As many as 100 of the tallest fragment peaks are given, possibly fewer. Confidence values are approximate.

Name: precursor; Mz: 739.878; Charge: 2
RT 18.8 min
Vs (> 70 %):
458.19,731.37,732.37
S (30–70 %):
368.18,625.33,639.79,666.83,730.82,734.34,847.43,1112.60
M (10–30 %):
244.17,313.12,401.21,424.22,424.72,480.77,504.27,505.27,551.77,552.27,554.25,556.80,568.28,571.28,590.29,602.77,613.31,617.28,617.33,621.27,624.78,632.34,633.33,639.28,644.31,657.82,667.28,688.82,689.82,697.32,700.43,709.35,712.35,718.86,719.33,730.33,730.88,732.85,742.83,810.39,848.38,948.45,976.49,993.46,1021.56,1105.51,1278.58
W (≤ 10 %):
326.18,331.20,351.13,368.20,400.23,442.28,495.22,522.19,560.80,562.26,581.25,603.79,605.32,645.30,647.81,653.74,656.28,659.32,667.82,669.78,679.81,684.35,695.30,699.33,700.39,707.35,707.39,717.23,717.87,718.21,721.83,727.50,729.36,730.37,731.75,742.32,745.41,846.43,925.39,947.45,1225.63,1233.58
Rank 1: RDADIYIQSGNVK
Confidence in the match: about even
Lower-ranked matches: RDADLYIQSGNVK (about even)
The sequence fits with Ile and with Leu.
Ions assigned (best match): y5+ (504.27), y6+ (632.34), y7+ (745.41), y9+ (1021.56), b4+ (458.19), b5+ (571.28), b6+ (734.34), b7+ (847.43), b7++ (424.22), b11+ (1233.58), b12++ (666.83), b5-NH3+ (554.25), b12-H2O++ (657.82), p-H2O++ (730.88), p-NH3++ (731.37)

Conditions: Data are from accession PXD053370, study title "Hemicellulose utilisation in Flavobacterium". Sampled organism(s): Flavobacterium sp. F52. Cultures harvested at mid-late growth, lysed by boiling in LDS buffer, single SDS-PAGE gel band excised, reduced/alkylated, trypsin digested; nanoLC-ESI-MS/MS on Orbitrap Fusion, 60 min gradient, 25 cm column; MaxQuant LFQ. Recorded for this sample: material: whole cells; medium: minimal A medium with glucose. Peptides were produced with trypsin as the protease. The spectra were recorded on Orbitrap Fusion.